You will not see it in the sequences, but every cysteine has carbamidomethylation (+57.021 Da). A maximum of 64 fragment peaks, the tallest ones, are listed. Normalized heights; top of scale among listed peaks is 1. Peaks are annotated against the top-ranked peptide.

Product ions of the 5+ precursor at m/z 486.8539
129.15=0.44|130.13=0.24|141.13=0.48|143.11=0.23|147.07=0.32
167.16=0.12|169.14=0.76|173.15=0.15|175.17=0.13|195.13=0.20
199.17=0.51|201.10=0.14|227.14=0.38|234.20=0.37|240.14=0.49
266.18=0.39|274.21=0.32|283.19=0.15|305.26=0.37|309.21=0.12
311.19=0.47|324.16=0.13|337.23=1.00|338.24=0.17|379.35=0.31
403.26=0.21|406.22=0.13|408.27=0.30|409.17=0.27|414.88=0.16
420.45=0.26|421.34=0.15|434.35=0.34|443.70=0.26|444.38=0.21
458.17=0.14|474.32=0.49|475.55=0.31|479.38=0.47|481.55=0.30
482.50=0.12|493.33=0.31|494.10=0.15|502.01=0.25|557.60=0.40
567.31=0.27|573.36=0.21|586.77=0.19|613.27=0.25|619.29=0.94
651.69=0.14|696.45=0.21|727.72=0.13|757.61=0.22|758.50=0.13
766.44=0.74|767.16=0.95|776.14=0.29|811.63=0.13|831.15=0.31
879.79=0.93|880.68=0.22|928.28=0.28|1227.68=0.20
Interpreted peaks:
- y1, 147.07
- y2, 234.20
- y3, 305.26
- y5, 567.31
- y6, 696.45
- y13^2, 766.44
- y14^2, 831.15
- y15^2, 879.79
- y15^3, 586.77
- y16^2, 928.28
- y16^3, 619.29
- y17^3, 651.69
- b2, 143.11
- b3, 240.14
- b4, 311.19
- b5, 408.27
- b6, 479.38
- y1-H2O, 129.15
- y4-NH3, 403.26
- a4, 283.19
- y13-H2O^2 or y21-H2O^3, 757.61
Proposed peptide: AAPAPAPPPEPERPKEVEFDASK
Posterior probability: 0.99
Also possible: none close
Theoretical neutral mass: 2429.2227 Da
Precursor error: +4.3 ppm
Backbone bonds with an ion: 14 of 22
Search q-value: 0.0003
Source protein: Myosin light chain 3 (MYL3, P08590)
Location: 19-41
Observed mass: 2429.233 Da
Order taken from the database: P11-V17, F19-D20

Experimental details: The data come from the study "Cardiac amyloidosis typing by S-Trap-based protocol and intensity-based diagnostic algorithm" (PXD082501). The sample was obtained from Homo sapiens. For digestion, trypsin was used. Fragmentation by HCD; spectra measured on Orbitrap Fusion. Fragments were measured at unit resolution, so match them within 0.5 m/z.